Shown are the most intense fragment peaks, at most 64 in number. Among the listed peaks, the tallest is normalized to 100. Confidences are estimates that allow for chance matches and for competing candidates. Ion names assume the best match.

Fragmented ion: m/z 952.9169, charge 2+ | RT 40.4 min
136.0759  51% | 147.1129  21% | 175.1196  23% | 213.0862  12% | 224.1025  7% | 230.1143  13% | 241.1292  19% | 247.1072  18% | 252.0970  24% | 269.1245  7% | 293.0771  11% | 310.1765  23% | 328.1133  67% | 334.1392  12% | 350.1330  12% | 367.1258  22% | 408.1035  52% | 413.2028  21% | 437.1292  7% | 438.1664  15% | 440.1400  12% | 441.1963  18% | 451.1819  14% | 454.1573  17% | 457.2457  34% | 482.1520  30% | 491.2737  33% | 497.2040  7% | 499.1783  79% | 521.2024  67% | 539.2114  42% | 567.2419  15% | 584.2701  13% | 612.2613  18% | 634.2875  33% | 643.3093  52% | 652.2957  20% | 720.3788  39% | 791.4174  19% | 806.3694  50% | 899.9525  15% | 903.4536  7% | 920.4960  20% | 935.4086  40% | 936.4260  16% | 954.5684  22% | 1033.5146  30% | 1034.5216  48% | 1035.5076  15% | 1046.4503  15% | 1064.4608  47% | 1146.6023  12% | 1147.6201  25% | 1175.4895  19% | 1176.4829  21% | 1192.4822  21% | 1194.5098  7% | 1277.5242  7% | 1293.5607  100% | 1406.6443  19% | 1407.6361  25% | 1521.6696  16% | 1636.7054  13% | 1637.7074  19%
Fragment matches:
136.0759,imm(Y)
147.1129,y1
213.0862,int. PD
230.1143,int. TQ
241.1292,a2
252.0970,b2-17
269.1245,b2
310.1765,y2
328.1133,int. PDD
334.1392,int. GEF
350.1330,int. EYG
367.1258,b3-17
441.1963,int. PDDI
457.2457,y3
482.1520,b4-17
497.2040,int. YGEF
499.1783,b4
584.2701,a5
612.2613,b5
643.3093,y5
806.3694,y6
935.4086,y7
1046.4503,y8-18
1064.4608,y8
1175.4895,y9-17
1176.4829,y9-17 M+1
1293.5607,y10
1406.6443,y11
1407.6361,y11 M+1
1521.6696,y12
1636.7054,y13
1637.7074,y13 M+1
Peptide candidates: {"[Carbamidomethyl]-NPDDITQEEYGEFYK": 0.30}

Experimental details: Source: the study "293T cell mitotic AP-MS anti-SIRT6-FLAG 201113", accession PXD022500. Species: Homo sapiens. Experimental condition: strain: HEK293T; material: cells; treatment: paclitaxel (mitotic arrest); time: mitosis; medium: DMEM with 10% fetal bovine serum; extract: anti-FLAG immunoprecipitation, in-gel digest. Proteins were proteolysed with trypsin. Data were collected with HCD fragmentation on Q Exactive HF.